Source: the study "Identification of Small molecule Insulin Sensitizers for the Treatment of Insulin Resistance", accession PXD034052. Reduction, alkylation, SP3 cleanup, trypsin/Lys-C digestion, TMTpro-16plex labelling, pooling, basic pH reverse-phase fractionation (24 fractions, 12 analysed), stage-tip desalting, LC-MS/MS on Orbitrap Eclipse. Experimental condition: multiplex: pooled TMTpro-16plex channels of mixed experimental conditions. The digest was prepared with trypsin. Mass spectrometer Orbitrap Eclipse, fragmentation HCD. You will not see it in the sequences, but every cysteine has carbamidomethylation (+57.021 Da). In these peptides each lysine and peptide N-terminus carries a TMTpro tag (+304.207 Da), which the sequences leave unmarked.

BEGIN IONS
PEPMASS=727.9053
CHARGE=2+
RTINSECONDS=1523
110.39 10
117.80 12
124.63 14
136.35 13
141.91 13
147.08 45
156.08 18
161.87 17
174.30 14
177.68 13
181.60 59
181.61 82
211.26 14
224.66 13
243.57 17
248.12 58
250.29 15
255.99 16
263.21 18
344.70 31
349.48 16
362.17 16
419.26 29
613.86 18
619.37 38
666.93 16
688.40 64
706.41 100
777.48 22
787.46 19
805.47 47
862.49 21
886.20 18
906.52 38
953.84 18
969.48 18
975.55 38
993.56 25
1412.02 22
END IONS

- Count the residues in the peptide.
  Residue count: 11.

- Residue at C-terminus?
  The residue is glutamine (Q).

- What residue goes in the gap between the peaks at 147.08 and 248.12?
  A difference of 101.04 is observed; it matches threonine (T), residue mass 101.05.

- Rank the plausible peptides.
  NVTSVTSLTTQ (confidence 99%)

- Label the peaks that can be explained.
  147.08: y_1, 248.12: y_2, 419.26: b_1, 619.37: b_3, 706.41: b_4, 805.47: b_5, 906.52: b_6, 993.56: b_7, 688.40: b_4-18, 787.46: b_5-18, 975.55: b_7-18, 777.48: a_5